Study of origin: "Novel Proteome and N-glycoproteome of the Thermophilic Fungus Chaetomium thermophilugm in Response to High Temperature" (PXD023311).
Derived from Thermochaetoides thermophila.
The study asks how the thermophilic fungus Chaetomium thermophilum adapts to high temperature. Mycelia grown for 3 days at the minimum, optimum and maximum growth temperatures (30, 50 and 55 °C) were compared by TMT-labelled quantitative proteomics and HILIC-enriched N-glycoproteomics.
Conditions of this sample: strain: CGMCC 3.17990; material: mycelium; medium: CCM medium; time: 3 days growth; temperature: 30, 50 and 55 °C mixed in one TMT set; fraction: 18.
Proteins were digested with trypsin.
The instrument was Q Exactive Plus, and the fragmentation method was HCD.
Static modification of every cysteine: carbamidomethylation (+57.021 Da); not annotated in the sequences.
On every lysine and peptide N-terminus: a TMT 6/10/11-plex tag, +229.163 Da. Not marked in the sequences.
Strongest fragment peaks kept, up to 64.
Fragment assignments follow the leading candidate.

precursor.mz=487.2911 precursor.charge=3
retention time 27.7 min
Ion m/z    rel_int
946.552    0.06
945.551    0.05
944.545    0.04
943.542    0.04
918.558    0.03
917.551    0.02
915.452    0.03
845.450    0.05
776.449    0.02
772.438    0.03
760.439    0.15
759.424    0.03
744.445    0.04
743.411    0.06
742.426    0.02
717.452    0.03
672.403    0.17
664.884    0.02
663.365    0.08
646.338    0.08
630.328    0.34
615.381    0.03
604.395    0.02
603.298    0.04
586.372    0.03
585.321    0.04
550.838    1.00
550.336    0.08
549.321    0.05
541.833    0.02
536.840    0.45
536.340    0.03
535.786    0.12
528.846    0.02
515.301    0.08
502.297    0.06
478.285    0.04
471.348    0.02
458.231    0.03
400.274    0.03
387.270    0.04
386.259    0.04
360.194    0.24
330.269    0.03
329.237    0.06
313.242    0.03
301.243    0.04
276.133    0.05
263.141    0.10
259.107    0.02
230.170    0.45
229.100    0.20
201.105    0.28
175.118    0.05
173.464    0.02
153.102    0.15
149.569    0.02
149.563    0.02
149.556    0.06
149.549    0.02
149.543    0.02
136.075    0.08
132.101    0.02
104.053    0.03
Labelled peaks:
132.101: y1
263.141: y2
360.194: y3
717.452: y4
329.237: b1
400.274: b2
515.301: b3
630.328: b4
743.411: b5
550.838: b6^2+
664.884: b8^2+
541.833: b6-H2O^2+
301.243: a1
586.372: internal DLK
104.053: Imm-M
230.170: tag ion
Rank 1: VADDLKPML (0.99)
Formula: C60[13C]8H116N12[15N]2O18S; Theoretical neutral mass: 1458.8522 Da; Explained intensity: 45%; Cleavages seen: 8 of 8; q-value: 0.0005; Residues whose order the peaks leave open: none